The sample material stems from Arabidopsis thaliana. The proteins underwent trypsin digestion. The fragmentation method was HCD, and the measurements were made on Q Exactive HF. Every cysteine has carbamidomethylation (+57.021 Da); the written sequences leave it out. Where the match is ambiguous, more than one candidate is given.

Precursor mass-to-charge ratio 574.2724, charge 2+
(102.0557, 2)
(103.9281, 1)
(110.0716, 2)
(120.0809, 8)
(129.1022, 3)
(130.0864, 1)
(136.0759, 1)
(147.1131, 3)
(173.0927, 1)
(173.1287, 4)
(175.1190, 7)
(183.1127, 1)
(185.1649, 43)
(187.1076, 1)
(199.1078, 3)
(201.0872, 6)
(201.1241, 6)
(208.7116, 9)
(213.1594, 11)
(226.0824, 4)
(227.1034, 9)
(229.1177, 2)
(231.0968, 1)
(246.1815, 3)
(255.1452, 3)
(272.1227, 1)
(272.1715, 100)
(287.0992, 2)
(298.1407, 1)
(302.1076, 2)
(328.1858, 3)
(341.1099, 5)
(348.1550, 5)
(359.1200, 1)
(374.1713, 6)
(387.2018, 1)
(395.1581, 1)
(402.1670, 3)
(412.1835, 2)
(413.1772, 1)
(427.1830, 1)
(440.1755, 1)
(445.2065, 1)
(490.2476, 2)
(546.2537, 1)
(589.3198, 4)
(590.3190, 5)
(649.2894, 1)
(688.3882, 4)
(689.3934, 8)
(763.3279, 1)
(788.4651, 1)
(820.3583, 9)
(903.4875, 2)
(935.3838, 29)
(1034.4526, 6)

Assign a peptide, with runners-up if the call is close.
IVDGNFDDPR - 90%; else VIDGNFDDPR - 5%

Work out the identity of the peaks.
Imm-F 120.0809 | y1 175.1190 | a2 185.1649 | b2 213.1594 | y2-NH3 255.1452 | VDG internal 272.1227 | y2 272.1715 | DGN internal 287.0992 | b3 328.1858 | y3 387.2018 | y7-NH3²⁺ 402.1670 | y5 649.2894 | y7 820.3583 | y8 935.3838 | y9 1034.4526
Likely also present: ENDVVVEDVK (2+), giving y1 147.1131 | y2 246.1815 | b3 359.1200 | y4 490.2476 | y5 589.3198 | y6 688.3882